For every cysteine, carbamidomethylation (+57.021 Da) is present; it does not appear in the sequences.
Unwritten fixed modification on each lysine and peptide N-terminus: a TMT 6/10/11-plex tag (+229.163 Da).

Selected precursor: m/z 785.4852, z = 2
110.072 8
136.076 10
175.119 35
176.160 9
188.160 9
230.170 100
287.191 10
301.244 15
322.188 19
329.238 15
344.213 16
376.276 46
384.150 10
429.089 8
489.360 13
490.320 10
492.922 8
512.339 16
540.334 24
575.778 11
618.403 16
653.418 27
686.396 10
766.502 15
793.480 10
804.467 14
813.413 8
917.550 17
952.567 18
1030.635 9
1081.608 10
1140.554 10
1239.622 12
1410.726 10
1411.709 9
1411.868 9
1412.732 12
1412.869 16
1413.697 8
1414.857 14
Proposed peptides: {"GGPVILADEIK": 0.99}
Modified residues: only the fixed ones | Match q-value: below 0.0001 | Protein match: Arfaptin-1 (Arfip1, Q9JHU5) | Location: 101-111 | Precursor neutral mass: 1568.956 Da
Peak annotations:
m/z 230.170: tag ion
m/z 376.276: y1
m/z 653.418: b5
m/z 540.334: b4
m/z 952.567: b8
m/z 917.550: y6
m/z 618.403: y3
m/z 344.213: b2
m/z 512.339: a4
m/z 766.502: b6
m/z 804.467: y5
m/z 489.360: y2
m/z 1081.608: b9
m/z 287.191: b1
m/z 1030.635: y7

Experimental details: Organism: Rattus norvegicus. The sample: strain: INS-1E; material: cell lysate; medium: Krebs-Ringer bicarbonate HEPES buffer; multiplexed conditions: high glucose 16.7 mM and low glucose 2.5 mM at 5, 30 and 60 min. The sample was digested using trypsin. MS instrument: LTQ Orbitrap Elite.